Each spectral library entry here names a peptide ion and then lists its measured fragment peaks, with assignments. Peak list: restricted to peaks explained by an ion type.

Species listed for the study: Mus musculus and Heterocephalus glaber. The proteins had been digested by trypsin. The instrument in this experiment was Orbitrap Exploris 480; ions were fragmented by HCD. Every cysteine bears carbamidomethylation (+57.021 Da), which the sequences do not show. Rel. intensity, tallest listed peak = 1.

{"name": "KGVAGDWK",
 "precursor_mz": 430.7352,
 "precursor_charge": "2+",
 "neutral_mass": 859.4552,
 "ions": [[129.1025,0.678,"y1-18"],[130.0857,0.129,"y1-17"],[147.1135,0.245,"y1"],[159.0921,0.282,"imm. W"],[268.1638,0.129,"b3-17"],[285.1959,0.081,"b3"],[316.1673,0.191,"y2-17"],[333.1927,1.000,"y2"],[422.2238,0.223,"precursor-17^2"],[505.2390,0.117,"y4"],[510.2646,0.083,"b6-18"],[511.2503,0.133,"b6-17"],[528.2781,0.540,"b6"],[576.2785,0.270,"y5"],[675.3434,0.130,"y6"],[714.3557,0.090,"b7"],[732.3687,0.693,"y7"]]}
Chance of being right: 99%